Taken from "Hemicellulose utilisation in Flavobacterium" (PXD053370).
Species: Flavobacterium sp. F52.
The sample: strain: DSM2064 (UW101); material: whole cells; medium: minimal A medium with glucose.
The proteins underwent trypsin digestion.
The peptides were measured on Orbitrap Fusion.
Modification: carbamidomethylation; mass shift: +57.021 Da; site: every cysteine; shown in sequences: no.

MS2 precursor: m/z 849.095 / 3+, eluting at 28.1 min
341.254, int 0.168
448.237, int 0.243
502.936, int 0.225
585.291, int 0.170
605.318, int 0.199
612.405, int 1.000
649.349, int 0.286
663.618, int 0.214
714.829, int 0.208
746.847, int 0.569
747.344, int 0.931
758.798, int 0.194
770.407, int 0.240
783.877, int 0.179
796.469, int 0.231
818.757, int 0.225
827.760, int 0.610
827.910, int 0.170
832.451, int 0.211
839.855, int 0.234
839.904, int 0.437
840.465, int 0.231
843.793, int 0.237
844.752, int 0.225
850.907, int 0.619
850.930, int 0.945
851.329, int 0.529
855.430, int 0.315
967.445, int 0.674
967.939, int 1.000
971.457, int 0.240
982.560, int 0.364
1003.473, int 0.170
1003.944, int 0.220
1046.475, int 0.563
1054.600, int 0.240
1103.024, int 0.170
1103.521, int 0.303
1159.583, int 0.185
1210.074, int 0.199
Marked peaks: 612.405 is b6 | 967.939 is y18++ 13C | 747.344 is y13++ 13C | 967.445 is y18++ | 827.760 is parent-CH4SO+++ | 746.847 is y13++ | 1046.475 is y20++ | 982.560 is b10 | 855.430 is y8 | 1103.521 is y21++ 13C | 649.349 is b13++ | 448.237 is y4 | 1159.583 is y22++ | 585.291 is y5 | 1103.024 is y21++ | 341.254 is b3
Candidate: KVIISAPSADAPM(ox)FVM(ox)GVNHETAK (confidence 90%)
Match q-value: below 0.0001 | Neutral mass: 2544.263 Da